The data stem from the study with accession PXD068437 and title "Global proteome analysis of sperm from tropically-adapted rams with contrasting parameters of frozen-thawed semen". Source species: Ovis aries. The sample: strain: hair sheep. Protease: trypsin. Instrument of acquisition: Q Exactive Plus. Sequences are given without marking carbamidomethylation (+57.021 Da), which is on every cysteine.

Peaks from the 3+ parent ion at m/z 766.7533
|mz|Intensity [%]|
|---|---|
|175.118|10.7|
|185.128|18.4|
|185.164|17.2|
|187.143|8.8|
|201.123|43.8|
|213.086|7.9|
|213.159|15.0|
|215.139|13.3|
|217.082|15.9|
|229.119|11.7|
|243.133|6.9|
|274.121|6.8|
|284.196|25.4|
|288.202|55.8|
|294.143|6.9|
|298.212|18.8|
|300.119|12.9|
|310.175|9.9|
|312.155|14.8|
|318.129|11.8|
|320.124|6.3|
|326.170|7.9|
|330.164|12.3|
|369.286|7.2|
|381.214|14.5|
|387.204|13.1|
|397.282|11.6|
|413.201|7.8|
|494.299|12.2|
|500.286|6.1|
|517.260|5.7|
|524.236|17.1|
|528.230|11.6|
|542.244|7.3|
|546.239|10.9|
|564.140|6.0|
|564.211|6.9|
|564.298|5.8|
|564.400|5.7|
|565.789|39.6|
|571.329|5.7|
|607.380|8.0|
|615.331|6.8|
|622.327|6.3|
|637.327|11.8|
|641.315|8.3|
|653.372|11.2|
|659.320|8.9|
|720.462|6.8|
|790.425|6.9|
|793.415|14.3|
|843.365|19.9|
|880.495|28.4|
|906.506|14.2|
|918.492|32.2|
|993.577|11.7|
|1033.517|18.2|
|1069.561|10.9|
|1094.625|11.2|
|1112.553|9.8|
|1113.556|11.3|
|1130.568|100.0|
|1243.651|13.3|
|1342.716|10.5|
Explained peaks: 175.118 -> y1; 288.202 -> y2; 653.372 -> y5; 790.425 -> y6; 918.492 -> y8; 1033.517 -> y9; 517.260 -> y9++; 1130.568 -> y10; 565.789 -> y10++; 1243.651 -> y11; 622.327 -> y11++; 1342.716 -> y12; 229.119 -> b2; 330.164 -> b3; 546.239 -> b5; 659.320 -> b6; 387.204 -> y6-NH3++; 1112.553 -> y10-H2O; 1113.556 -> y10-NH3; 312.155 -> b3-H2O; 528.230 -> b5-H2O; 641.315 -> b6-H2O; 201.123 -> a2; 185.128 -> LA internal; 185.164 -> IV-CO internal; 187.143 -> IT-CO internal; 213.086 -> PN[+0.9840] internal; 213.159 -> IV internal; 215.139 -> IT internal; 217.082 -> TD internal; 284.196 -> AIV internal; 298.212 -> LLA internal; 300.119 -> TDT-H2O internal; 318.129 -> TDT internal; 326.170 -> IPN[+0.9840] internal; 397.282 -> LAIV internal
Suggested sequence: DITDTLLAIVIPN[+0.9840]GAHHLDLR
Estimated probability: 0.98
Modifications: deamidation on N13
Chemical formula: C102H168N28O32
Monoisotopic mass: 2297.2379 Da
Backbone bonds with an ion: 13 of 20
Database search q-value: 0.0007